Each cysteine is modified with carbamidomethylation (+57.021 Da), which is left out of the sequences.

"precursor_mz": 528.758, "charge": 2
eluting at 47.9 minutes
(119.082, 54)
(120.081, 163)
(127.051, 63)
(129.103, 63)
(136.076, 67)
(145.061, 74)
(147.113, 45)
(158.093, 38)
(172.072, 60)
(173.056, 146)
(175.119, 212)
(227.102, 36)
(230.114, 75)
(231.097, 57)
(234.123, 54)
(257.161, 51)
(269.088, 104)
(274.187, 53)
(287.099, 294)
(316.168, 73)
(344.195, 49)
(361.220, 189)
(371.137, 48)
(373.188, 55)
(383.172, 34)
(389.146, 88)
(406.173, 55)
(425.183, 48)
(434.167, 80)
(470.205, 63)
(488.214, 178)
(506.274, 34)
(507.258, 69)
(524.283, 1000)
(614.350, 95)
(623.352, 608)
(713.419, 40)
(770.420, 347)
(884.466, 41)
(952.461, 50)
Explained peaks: {"y(4)": 524.28, "y(5)": 623.35, "y(6)": 770.42, "b(3)": 287.10, "y(1)": 175.12, "y(3)": 361.22, "Imm-F": 120.08, "b(2)": 173.06, "b(3)-H2O": 269.09, "b(4)": 434.17, "a(2)": 145.06, "y(4)-NH3": 507.26, "Imm-Y": 136.08, "internal GN": 172.07, "a(4)": 406.17, "y(2)": 274.19, "y(2)-NH3": 257.16, "y(3)-NH3": 344.20, "y(7)": 884.47, "y(1)-NH3": 158.09, "y(4)-H2O": 506.27}
Top candidate: DGNFVYSVR (prob. 99%)
Explained intensity: 75%
Backbone bonds with an ion: 7 of 8
Protein: Oxidoreductase, NAD/FAD binding subunit (CD630_01760, Q18CR6)
Species: Clostridioides difficile
Order not fixed by the main ion series: D1-G2

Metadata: The biological material was derived from Clostridioides difficile 630. The study characterises CotL, a spore coat protein of Clostridioides difficile needed for assembly of the spore coat and exosporium. Shotgun proteomics of purified spores was used to identify spore proteins. Only one run, from strain 630 spores, is deposited here. Recorded for this sample: strain: 630; material: spores; extract: total spore proteins, urea 8 M. Enzyme: trypsin. Instrument: Q Exactive HF; fragmentation: HCD.